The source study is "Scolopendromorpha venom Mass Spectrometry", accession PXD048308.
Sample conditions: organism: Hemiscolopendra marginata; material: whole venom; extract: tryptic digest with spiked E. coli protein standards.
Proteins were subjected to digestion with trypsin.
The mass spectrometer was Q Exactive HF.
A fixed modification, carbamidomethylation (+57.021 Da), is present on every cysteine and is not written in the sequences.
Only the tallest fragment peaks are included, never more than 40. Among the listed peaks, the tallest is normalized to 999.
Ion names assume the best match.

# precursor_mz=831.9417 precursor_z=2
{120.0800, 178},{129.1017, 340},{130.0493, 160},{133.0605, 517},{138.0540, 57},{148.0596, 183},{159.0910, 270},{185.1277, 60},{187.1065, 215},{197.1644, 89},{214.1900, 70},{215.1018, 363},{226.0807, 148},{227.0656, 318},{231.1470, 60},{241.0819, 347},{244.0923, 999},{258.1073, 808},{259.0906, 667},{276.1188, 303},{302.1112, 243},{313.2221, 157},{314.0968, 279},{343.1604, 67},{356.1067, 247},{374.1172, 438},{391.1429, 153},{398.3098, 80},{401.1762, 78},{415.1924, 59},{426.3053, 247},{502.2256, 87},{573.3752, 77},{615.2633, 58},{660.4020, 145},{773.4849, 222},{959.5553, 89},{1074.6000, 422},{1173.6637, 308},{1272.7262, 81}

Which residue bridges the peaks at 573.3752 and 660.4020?
gap=87.0268; residue=serine (S); residue mass=87.0320

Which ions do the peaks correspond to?
148.0596 is y1; 276.1188 is y2; 391.1429 is y3; 313.2221 is b3; 426.3053 is b4; 573.3752 is b5; 660.4020 is b6; 773.4849 is b7; 959.5553 is b8; 1074.6000 is b9; 1173.6637 is b10; 1272.7262 is b11; 130.0493 is y1-H2O; 258.1073 is y2-H2O; 259.0906 is y2-NH3; 374.1172 is y3-NH3; 214.1900 is a2; 398.3098 is a4; 185.1277 is internal LA; 187.1065 is internal DV-CO; 215.1018 is internal DV; 244.0923 is internal DQ; 302.1112 is internal WD; 343.1604 is internal VDQ; 415.1924 is internal LWD; 502.2256 is internal SLWD; 120.0800 is Imm-F; 159.0910 is Imm-W

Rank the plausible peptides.
KLAIFSLWDVVDQE
Match probability: 0.99
Lower-ranked matches: none found